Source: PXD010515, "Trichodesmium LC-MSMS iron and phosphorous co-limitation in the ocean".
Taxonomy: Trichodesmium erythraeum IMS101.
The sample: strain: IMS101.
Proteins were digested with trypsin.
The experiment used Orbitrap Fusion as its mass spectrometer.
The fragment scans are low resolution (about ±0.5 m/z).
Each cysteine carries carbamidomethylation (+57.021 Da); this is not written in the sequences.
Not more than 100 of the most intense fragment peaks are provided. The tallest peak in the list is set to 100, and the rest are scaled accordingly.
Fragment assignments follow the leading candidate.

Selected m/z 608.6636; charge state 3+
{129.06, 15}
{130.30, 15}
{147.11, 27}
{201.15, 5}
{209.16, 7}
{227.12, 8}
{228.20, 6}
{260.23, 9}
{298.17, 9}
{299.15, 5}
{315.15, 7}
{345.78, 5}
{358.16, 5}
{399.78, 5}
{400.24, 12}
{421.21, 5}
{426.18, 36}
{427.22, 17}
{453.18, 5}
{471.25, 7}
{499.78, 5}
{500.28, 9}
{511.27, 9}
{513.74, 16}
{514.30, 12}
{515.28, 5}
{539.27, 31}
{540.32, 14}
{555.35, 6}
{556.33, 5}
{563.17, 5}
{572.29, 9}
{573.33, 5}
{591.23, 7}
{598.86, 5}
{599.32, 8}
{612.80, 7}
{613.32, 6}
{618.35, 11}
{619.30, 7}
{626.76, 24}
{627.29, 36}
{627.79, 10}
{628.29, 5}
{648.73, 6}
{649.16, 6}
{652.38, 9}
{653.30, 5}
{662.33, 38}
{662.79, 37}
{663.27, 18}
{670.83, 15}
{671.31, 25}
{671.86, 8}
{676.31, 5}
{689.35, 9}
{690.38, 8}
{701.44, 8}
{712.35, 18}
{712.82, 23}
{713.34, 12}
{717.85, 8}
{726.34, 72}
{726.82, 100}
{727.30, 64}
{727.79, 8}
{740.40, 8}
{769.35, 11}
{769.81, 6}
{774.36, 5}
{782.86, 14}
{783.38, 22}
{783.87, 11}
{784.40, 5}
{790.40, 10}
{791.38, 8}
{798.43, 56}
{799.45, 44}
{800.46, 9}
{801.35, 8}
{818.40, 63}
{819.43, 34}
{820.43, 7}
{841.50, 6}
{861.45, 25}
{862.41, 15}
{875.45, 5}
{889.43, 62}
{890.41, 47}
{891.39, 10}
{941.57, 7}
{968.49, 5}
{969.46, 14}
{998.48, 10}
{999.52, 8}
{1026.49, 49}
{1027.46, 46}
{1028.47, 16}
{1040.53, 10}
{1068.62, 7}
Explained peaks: 147.11 = y_1 | 260.23 = y_2 | 572.29 = y_5 | 701.44 = y_6 | 798.43 = y_7 | 399.78 = y_7++ | 471.25 = b_4 | 618.35 = b_5 | 689.35 = b_6 | 818.40 = b_7 | 889.43 = b_8 | 1026.49 = b_9 | 513.74 = b_9++ | 627.29 = b_11++ | 662.33 = b_12++ | 726.82 = b_13++ | 783.38 = b_14++ | 555.35 = y_5-NH3 | 671.31 = b_6-H2O | 790.40 = a_7 | 129.06 = a_1 or y_1-H2O | 819.43 = b_7 isotope
Call: RVNTFAEAHPEAQIIK
Conf.: 0.99
Lower-ranked matches: none close
Modified residues: none
Monoisotopic mass: 1822.9690 Da
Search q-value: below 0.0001
Species: Trichodesmium erythraeum
Stretches of unproven order: R1-T4